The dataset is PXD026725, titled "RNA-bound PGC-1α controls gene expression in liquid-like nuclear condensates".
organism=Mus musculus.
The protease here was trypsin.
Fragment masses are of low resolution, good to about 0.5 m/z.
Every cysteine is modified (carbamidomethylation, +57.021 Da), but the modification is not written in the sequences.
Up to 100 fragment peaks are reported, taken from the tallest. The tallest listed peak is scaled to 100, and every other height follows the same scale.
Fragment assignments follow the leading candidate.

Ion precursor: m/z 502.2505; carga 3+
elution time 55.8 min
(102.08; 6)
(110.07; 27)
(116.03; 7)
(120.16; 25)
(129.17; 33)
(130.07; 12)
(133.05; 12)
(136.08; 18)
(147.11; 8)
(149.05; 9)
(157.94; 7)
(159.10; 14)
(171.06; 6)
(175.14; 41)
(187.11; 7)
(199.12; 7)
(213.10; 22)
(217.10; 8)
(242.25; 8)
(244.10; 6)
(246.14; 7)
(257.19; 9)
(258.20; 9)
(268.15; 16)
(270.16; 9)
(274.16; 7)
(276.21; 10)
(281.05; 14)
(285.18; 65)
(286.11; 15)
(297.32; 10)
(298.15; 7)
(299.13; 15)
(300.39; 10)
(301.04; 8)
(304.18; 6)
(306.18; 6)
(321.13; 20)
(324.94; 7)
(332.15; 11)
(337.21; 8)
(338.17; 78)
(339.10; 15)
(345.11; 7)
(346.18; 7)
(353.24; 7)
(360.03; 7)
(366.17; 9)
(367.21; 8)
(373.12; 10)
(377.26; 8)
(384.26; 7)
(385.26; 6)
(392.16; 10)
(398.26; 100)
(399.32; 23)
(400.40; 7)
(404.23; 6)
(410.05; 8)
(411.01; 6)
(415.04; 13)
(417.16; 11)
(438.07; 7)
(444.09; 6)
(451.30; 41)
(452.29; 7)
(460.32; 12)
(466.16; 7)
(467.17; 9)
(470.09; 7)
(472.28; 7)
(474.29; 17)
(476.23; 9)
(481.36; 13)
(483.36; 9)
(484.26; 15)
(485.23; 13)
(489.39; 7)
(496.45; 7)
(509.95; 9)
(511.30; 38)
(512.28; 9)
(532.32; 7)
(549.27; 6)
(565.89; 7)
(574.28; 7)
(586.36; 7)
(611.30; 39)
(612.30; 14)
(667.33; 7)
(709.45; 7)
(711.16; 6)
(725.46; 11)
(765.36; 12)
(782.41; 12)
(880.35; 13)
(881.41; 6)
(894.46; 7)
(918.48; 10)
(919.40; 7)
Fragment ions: {"110.07": "immonium H", "120.16": "immonium F", "136.08": "immonium Y", "175.14": "y1", "257.19": "a2", "285.18": "b2", "306.18": "y4(2+)", "321.13": "y2-NH3", "338.17": "y2", "392.16": "y6(2+)", "398.26": "b3", "399.32": "b3+i", "451.30": "y3", "452.29": "y3+i", "483.36": "a4", "511.30": "b4", "512.28": "b4+i", "611.30": "y4", "612.30": "y4+i", "725.46": "y5", "765.36": "y6-NH3", "782.41": "y6", "880.35": "y7-NH3", "881.41": "y7-NH3+i", "894.46": "b8"}
Assignment: FHIIPDGNCLYR 99%
PTMs: only the fixed ones | Formula: C68H101N19O18S | Calculated mass: 1503.7293 Da | Protein match: OTU domain-containing protein 1 (Otud1, Q9CUB6) | Residues: 285-296 | Taxon: Mus musculus